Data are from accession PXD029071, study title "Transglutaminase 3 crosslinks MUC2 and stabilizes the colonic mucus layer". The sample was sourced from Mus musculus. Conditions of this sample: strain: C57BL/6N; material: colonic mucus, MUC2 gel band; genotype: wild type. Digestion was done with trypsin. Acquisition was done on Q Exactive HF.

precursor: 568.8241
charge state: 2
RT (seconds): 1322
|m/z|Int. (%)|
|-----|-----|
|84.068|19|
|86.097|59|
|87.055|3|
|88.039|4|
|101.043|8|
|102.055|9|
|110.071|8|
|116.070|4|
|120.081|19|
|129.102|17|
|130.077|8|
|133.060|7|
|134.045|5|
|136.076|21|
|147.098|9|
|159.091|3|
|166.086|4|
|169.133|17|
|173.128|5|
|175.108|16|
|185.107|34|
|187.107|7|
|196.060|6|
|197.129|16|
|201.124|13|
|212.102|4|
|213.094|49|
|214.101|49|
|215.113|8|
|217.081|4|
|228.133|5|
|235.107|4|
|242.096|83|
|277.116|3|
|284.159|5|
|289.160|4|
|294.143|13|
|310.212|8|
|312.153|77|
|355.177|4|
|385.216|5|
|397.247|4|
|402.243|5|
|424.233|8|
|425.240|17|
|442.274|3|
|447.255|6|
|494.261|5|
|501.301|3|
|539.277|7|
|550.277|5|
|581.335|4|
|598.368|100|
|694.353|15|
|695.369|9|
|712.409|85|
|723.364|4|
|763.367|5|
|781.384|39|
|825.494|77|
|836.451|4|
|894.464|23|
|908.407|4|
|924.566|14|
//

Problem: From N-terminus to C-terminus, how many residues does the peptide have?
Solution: 10 amino acid residues.

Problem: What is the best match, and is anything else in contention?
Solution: DPVLNPVLNR
Match confidence: 99%

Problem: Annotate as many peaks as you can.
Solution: imm(L/I) 86.097, imm(N) 87.055, a1 88.039, internal PV-CO 169.133, internal PV 197.129, internal NP 212.102, internal LN 228.133, a3 284.159, y2 289.160, b3-H2O 294.143, internal PVL 310.212, b3 312.153, y3-NH3 385.216, a4 397.247, y3 402.243, b4 425.240, b5 539.277, y5-NH3 581.335, y5 598.368, y6 712.409, y7 825.494, y8 924.566

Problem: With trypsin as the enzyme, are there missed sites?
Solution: No.

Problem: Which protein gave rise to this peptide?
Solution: Cytoplasmic dynein 1 heavy chain 1 (Dync1h1, Q9JHU4), residues 3640 to 3649.

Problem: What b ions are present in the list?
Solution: b3, b4 and b5.

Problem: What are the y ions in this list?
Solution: y2, y3, y5, y6, y7 and y8.